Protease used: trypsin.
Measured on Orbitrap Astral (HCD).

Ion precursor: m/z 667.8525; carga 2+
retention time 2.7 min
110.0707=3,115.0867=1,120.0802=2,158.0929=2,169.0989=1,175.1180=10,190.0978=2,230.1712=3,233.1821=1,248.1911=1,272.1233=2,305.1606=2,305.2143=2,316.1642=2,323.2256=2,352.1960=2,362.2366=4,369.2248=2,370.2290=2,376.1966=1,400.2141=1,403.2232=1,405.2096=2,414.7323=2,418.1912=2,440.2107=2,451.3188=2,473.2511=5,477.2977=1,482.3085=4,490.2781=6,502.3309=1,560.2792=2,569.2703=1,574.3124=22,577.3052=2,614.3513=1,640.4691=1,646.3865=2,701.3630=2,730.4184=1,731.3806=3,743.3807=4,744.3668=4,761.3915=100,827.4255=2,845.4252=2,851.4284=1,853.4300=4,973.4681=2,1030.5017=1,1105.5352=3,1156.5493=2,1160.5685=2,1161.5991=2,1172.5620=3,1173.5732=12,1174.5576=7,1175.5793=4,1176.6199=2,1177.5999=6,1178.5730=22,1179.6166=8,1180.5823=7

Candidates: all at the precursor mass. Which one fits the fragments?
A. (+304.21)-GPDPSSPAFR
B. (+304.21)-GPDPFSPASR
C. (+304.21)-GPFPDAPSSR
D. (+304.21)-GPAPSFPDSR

The answer is A. Matched b and y ion counts: 9 for A, 6 for B, 4 for C and 4 for D.

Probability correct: 0.99
Matched peaks: 175.1180 [y1]; 490.2781 [y4]; 577.3052 [y5]; 761.3915 [y7]; 973.4681 [y9]; 362.2366 [b1]; 574.3124 [b3]; 845.4252 [b6]; 1160.5685 [b9]; 158.0929 [y1-NH3]; 305.1606 [y2-NH3]; 376.1966 [y3-NH3]; 473.2511 [y4-NH3]; 560.2792 [y5-NH3]; 743.3807 [y7-H2O]; 744.3668 [y7-NH3]; 827.4255 [b6-H2O]; 272.1233 [int PSS]; 316.1642 [int PAF]; 440.2107 [int PSSPA]; 120.0802 [F immonium]; 305.2143 [whole tag]